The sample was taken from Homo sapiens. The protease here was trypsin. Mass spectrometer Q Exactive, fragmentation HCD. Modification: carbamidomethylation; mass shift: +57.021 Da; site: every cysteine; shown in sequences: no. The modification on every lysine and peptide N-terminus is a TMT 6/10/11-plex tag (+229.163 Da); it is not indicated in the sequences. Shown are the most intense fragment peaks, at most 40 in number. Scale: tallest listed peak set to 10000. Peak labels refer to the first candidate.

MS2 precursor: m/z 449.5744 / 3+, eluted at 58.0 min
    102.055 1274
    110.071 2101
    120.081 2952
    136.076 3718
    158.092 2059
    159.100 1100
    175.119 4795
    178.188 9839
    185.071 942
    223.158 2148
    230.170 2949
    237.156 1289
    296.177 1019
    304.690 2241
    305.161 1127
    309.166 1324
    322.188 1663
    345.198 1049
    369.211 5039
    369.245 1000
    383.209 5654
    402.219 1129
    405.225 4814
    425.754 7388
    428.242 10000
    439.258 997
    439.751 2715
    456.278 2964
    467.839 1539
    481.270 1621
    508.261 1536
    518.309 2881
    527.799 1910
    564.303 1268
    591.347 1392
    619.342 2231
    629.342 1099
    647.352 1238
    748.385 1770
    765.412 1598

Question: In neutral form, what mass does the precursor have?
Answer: 1345.701 Da, calculated as (m/z − 1.00728) × 3.

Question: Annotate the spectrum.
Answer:
175.119 y1 +R
322.188 y2 +F
237.156 b2²⁺ +RS
765.412 b4 +YE
383.209 b4²⁺
439.751 b5²⁺ +I
158.092 y1-NH3
305.161 y2-NH3
405.225 y3-CH4SO
518.309 y4-CH4SO
647.352 y5-CH4SO
456.278 b2-NH3
619.342 b3-NH3
748.385 b4-NH3
428.242 prec-CH4SO³⁺
102.055 Imm-E
120.081 Imm-F
136.076 Imm-Y
230.170 cleaved tag

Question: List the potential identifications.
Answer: {"RSYEIM[+15.9949]FR": "99%"}

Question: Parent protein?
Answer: Basement membrane-specific heparan sulfate proteoglycan core protein (HSPG2, P98160), residues 1457 to 1464.

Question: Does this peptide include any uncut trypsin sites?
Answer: Missed cleavage count: 1; located after R1.

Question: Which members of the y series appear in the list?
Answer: y1 and y2.